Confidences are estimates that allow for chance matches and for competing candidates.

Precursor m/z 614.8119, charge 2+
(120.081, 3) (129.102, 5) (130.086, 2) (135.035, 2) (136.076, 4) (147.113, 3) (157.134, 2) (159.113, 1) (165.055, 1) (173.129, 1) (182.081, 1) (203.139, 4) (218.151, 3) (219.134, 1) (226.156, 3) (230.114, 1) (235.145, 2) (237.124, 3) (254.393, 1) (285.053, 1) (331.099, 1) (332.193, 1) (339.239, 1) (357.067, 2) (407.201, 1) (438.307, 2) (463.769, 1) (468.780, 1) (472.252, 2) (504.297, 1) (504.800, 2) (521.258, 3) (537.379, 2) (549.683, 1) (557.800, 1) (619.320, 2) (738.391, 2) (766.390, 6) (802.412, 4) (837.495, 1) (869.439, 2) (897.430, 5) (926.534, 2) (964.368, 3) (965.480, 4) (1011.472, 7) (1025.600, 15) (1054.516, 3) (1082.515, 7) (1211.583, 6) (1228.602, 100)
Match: RVSEFFMNAK (0.99)
Formula: C55H85N15O15S; Explained intensity: 22%; Cleavages seen: 6 of 9; Protein match: Inhibitor of growth protein 3 (ING3, Q9NXR8); Protein positions: 42-51; Organism: Homo sapiens; Neutral mass: 1227.609 Da
Fragment annotation:
(120.081, 3) [imm(F)] (129.102, 5) [y1-H2O] (130.086, 2) [y1-NH3] (135.035, 2) [?] (136.076, 4) [?] (147.113, 3) [y1] (157.134, 2) [?] (159.113, 1) [?] (165.055, 1) [?] (173.129, 1) [?] (182.081, 1) [?] (203.139, 4) [?] (218.151, 3) [y2] (219.134, 1) [?] (226.156, 3) [?] (230.114, 1) [?] (235.145, 2) [?] (237.124, 3) [?] (254.393, 1) [?] (285.053, 1) [?] (331.099, 1) [?] (332.193, 1) [y3] (339.239, 1) [?] (357.067, 2) [?] (407.201, 1) [?] (438.307, 2) [?] (463.769, 1) [?] (468.780, 1) [?] (472.252, 2) [b4] (504.297, 1) [?] (504.800, 2) [?] (521.258, 3) [?] (537.379, 2) [?] (549.683, 1) [?] (557.800, 1) [?] (619.320, 2) [b5] (738.391, 2) [a6] (766.390, 6) [b6] (802.412, 4) [?] (837.495, 1) [?] (869.439, 2) [a7] (897.430, 5) [b7] (926.534, 2) [?] (964.368, 3) [?] (965.480, 4) [?] (1011.472, 7) [b8] (1025.600, 15) [?] (1054.516, 3) [a9] (1082.515, 7) [b9] (1211.583, 6) [?] (1228.602, 100) [?]

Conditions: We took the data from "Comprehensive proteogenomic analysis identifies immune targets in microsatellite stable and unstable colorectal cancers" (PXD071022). The sample was taken from Homo sapiens. The spectra come from peptides that were not subjected to protease digestion. Run on Orbitrap Ascend.